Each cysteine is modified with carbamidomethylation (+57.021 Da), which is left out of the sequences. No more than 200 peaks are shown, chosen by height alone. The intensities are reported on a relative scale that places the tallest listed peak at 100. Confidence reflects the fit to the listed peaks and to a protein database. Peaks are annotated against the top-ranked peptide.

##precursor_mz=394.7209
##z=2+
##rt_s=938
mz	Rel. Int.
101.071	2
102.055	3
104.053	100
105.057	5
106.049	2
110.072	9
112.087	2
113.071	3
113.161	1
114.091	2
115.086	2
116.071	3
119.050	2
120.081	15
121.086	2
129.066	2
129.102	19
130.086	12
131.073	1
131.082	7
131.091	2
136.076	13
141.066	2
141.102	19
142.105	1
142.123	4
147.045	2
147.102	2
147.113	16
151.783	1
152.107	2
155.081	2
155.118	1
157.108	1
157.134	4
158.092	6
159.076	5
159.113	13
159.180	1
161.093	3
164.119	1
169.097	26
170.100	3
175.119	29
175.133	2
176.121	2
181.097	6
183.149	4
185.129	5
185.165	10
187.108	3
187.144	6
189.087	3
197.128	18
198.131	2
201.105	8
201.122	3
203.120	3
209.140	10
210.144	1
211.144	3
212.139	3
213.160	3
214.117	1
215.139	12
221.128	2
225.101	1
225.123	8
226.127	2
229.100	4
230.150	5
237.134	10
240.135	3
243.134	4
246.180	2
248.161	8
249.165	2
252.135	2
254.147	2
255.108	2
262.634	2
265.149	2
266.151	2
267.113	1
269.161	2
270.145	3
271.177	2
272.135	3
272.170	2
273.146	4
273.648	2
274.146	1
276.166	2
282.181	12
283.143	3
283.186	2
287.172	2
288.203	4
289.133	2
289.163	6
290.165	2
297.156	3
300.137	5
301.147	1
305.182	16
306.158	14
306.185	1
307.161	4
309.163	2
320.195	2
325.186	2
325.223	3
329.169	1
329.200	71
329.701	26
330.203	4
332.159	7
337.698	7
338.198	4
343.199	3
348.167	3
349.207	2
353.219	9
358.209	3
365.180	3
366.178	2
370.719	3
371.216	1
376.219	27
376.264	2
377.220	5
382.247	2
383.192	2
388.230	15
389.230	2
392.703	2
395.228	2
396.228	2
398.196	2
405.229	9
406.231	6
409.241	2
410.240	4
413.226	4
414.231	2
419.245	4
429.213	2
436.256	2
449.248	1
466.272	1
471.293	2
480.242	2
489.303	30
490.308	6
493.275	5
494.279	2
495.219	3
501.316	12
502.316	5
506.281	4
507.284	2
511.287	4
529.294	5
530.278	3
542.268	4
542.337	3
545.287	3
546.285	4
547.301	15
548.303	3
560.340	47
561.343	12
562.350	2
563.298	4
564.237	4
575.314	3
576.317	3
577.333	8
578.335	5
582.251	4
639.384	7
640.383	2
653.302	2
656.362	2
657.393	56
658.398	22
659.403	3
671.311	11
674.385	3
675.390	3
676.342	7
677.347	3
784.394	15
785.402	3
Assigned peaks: 101.07 [int. AG-CO] | 104.05 [immonium M] | 105.06 [immonium M iso1] | 129.07 [int. AG] | 129.10 [y1-H2O] | 130.09 [y1-NH3] | 131.08 [int. GT-CO] | 131.09 [y1-NH3 iso1] | 141.07 [int. GT-H2O] | 141.10 [int. PA-CO] | 142.11 [int. PA-CO iso1] | 147.11 [y1] | 157.13 [int. AL-CO] | 159.08 [int. GT] | 169.10 [int. PA] | 170.10 [int. PA iso1] | 185.13 [int. AL] | 201.11 [a2] | 229.10 [b2] | 230.15 [y2-H2O] | 248.16 [y2] | 249.17 [y2 iso1] | 282.18 [int. PAL] | 283.19 [int. PAL iso1] | 287.17 [y3-H2O] | 300.14 [b3] | 305.18 [y3] | 306.19 [y3 iso1] | 320.20 [y7-H2O(2+)] | 329.20 [y7(2+)] | 329.70 [y7(2+) iso1] | 330.20 [y7(2+) iso2] | 343.20 [int. LAGT] | 353.22 [int. PALA] | 358.21 [y4-H2O] | 376.22 [y4] | 377.22 [y4 iso1] | 410.24 [int. PALAG] | 413.23 [b4] | 414.23 [b4 iso1] | 471.29 [y5-H2O] | 489.30 [y5] | 490.31 [y5 iso1] | 511.29 [int. PALAGT] | 560.34 [y6] | 561.34 [y6 iso1] | 562.35 [y6 iso2] | 639.38 [y7-H2O] | 640.38 [y7-H2O iso1] | 657.39 [y7] | 658.40 [y7 iso1] | 659.40 [y7 iso2]
Best match: MPALAGTK (prob. 99%)
Mods: none
Monoisotopic mass: 787.4262 Da
Precursor mass error: +1.3 ppm
Share of listed intensity explained: 53%
Bonds covered: 7 of 7
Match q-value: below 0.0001
Order not shown by the fragments: none

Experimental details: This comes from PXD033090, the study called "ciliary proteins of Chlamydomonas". The sample originates from Chlamydomonas reinhardtii. Conditions of this sample: strain: 21gr (CC-1690, mt+); genotype: wild type; material: cilia. The peptides come from proteins digested with trypsin. Acquired on Q Exactive HF with HCD.